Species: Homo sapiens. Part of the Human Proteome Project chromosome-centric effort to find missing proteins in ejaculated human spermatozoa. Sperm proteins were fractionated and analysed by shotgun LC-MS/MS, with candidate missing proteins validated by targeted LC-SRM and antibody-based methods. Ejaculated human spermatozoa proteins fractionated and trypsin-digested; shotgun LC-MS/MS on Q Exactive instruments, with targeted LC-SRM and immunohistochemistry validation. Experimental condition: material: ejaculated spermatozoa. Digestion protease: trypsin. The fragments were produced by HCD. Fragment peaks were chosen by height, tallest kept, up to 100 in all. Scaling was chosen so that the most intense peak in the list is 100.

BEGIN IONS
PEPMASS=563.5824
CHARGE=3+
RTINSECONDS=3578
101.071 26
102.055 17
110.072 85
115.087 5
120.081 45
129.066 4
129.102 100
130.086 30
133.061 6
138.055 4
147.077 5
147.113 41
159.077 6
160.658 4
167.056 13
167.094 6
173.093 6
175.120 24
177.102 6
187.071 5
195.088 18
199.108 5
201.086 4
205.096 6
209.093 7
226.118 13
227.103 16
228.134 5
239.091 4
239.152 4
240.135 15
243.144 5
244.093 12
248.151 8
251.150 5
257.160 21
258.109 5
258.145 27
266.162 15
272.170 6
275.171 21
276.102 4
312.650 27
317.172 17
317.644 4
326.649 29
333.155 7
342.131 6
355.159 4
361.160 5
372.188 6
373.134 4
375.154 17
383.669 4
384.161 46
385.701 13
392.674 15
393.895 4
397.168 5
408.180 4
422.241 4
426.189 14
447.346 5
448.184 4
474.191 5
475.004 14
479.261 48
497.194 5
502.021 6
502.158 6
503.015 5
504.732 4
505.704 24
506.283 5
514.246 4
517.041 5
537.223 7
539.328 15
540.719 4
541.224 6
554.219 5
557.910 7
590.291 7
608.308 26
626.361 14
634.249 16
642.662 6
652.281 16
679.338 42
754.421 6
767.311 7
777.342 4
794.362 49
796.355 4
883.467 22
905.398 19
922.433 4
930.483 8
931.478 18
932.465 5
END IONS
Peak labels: 147.113: y1 +K | 275.171: y2 +Q | 422.241: y3 +F | 479.261: y4 +G | 240.135: y4²⁺ | 608.308: y5 +E | 679.338: y6 +A | 794.362: y7 +D | 922.433: y8 +Q | 266.162: b2 +HK | 426.189: b3 +C[Carbamidomethyl] | 652.281: b5 +PE | 326.649: b5²⁺ | 767.311: b6 +D | 384.161: b6²⁺ | 448.184: b7²⁺ +Q | 505.704: b8²⁺ +D | 541.224: b9²⁺ +A | 634.249: b11²⁺ +EG | 129.102: y1-H2O | 130.086: y1-NH3 | 257.160: y2-H2O | 258.145: y2-NH3 | 590.291: y5-H2O | 777.342: y7-NH3 | 905.398: y8-NH3 | 248.151: b2-H2O | 408.180: b3-H2O | 317.644: b5-H2O²⁺ | 375.154: b6-H2O²⁺ | 497.194: b8-NH3²⁺ | 557.910: parent-NH3³⁺ | 159.077: int DA-CO | 173.093: int AE-CO | 177.102: int GF-CO | 187.071: int DA | 199.108: int PE-CO | 201.086: int AE | 205.096: int GF | 209.093: int PE-H2O | 227.103: int PE | 244.093: int DQ | 258.109: int AEG | 333.155: int GFQ | 342.131: int PED | 373.134: int EDQ | 502.158: int C[Carbamidomethyl]PED | 101.071: imm(Q) | 102.055: imm(E) | 110.072: imm(H) | 120.081: imm(F)
Sequence: HKC[Carbamidomethyl]PEDQDAEGFQK
Chance of being right: 0.99
Modifications: carbamidomethylation on C3
Elemental formula: C70H105N21O26S
Calculated monoisotopic mass: 1687.7260 Da
Precursor mass error: -0.4 ppm
Matched intensity: 70%
Precursor neutral mass: 1687.725 Da
Order not shown by the fragments: H1-K2, P4-E5